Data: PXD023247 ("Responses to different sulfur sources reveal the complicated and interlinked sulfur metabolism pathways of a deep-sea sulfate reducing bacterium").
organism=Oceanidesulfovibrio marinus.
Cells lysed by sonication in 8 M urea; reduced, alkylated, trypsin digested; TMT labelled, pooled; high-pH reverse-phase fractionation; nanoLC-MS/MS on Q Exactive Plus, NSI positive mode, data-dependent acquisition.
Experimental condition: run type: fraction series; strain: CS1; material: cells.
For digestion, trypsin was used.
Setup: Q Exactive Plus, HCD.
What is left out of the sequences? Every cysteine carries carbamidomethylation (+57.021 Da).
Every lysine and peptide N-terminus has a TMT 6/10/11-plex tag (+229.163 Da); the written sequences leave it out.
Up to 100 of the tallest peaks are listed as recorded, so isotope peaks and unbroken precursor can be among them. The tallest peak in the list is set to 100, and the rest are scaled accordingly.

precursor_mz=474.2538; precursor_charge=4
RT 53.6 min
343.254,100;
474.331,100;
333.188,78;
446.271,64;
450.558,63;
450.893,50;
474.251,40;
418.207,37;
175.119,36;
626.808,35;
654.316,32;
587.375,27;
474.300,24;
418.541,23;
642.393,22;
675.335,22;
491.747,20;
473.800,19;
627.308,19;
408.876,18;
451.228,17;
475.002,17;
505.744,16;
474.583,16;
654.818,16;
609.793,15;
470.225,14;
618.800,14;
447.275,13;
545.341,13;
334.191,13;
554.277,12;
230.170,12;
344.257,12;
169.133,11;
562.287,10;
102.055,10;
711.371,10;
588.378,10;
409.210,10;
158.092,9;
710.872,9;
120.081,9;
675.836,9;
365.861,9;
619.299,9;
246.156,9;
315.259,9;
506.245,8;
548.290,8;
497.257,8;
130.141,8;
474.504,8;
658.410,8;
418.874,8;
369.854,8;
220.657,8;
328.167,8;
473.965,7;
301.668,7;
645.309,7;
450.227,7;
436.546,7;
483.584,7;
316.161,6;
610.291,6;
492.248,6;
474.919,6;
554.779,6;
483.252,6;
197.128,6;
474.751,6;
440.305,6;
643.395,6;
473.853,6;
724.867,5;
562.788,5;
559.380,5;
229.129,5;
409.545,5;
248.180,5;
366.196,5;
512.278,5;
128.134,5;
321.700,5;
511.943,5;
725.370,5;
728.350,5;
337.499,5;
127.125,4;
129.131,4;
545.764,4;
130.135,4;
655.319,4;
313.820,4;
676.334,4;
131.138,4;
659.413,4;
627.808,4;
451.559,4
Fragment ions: 175.119: y1, 246.156: y2, 333.188: y3, 446.271: y4, 545.341: y5, 642.393: y6, 321.700: y6++, 497.257: y9++, 554.277: y10++, 618.800: y11++, 654.316: y12++, 343.254: b1, 440.305: b2, 587.375: b3, 658.410: b4, 158.092: y1-NH3, 229.129: y2-NH3, 316.161: y3-NH3, 545.764: y10-NH3++, 609.793: y11-H2O++, 645.309: y12-H2O++, 315.259: a1, 559.380: a3, 474.251: p++++, 169.133: internal PV-CO, 197.128: internal PV, 102.055: imm E, 120.081: imm F, 230.170: whole tag, 127.125: tag reporter, 128.134: tag reporter, 129.131: tag reporter, 130.135: tag reporter, 130.141: tag reporter, 131.138: tag reporter, 334.191: y3 iso1, 344.257: b1 iso1, 447.275: y4 iso1, 474.504: p++++ iso1, 474.751: p++++ iso2, 554.779: y10++ iso1, 588.378: b3 iso1, 610.291: y11-H2O++ iso1, 619.299: y11++ iso1, 643.395: y6 iso1, 654.818: y12++ iso1, 655.319: y12++ iso2, 659.413: b4 iso1
Call: LPFAENALEPVISAR + a calcium ion in place of two protons (+37.947 Da) (site open) (confidence 0.90)
Neutral mass: 1892.986 Da